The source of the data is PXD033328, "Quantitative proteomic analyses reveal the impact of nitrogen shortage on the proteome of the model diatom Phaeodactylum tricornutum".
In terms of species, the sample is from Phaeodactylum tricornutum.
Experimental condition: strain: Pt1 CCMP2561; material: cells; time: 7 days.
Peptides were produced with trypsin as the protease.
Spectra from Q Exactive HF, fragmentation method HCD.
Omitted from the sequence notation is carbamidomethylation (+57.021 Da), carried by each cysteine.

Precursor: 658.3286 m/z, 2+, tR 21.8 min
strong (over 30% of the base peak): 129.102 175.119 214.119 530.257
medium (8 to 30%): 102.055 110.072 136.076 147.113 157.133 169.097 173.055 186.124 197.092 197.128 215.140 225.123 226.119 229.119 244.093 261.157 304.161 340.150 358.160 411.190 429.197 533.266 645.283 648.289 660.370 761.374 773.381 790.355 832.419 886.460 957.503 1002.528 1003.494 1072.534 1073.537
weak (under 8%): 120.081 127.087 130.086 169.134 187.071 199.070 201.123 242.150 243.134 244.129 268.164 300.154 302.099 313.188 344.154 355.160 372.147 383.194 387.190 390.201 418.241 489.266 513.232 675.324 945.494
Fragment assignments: y1 +K = 147.113; y2 +N = 261.157; y3 +E = 390.201; y4 +V = 489.266; y6 +GE = 675.324; y7 +D = 790.355; b2 +VN = 214.119; b3 +V = 313.188; y1-H2O = 129.102; y1-NH3 = 130.086; y2-NH3 = 244.129; b2-NH3 = 197.092; a2 = 186.124; immonium E = 102.055
Leading candidate: VNVNVDGEVENK
How sure: 99%
Mods: none
Theoretical neutral mass: 1314.6416 Da
Precursor mass error: +0.8 ppm
Measured neutral mass: 1314.643 Da
Likely also present: ELDAIKDPEER, 2+, precursor 657.83. Ions: y1 = 175.119; b2 = 243.134; y2 = 304.161; b3 = 358.160; b4 = 429.197; y4 = 530.257; y5 = 645.283; y6 = 773.381; y7 = 886.460; y8 = 957.503; y9 = 1072.534